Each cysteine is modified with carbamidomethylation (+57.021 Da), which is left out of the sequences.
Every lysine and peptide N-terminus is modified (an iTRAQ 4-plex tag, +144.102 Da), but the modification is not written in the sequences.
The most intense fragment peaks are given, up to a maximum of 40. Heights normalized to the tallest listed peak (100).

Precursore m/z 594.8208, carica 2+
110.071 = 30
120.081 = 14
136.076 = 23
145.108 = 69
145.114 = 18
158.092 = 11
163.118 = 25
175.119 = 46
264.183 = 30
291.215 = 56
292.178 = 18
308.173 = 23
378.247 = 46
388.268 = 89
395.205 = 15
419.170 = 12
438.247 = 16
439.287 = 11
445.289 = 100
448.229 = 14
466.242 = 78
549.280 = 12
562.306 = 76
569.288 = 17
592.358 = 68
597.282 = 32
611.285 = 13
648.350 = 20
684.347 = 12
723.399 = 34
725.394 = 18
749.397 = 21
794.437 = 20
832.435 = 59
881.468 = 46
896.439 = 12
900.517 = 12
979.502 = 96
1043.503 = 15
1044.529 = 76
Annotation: y1 +K = 291.22, y2 +P = 388.27, y3 +G = 445.29, y4 +F = 592.36, y5 +M = 723.40, y6 +A = 794.44, y7 +S = 881.47, b1 +Y = 308.17, b2 +S = 395.21, b3 +A = 466.24, b4 +M = 597.28, b3-18 = 448.23, a3 = 438.25, a4 = 569.29, F immonium = 120.08, Y immonium = 136.08, intact tag = 145.11
Potential peptides:
* YSAMFGPK | 0.99
Mods: only the fixed ones | Formula: C50[13C]6H85N11[15N]2O13S | Precursor mass error: +1.5 ppm | Intensity explained: 51% | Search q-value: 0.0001 | Protein: Cysteine-rich protein 1 (Crip1, P63254) | Order taken from the database: none

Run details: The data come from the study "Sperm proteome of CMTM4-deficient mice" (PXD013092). The biological material was derived from Mus musculus. Experimental condition: material: sperm; itraq mix: Cmtm4 knockout and wild type. Proteins were digested with trypsin. What were the spectra measured on? Q Exactive.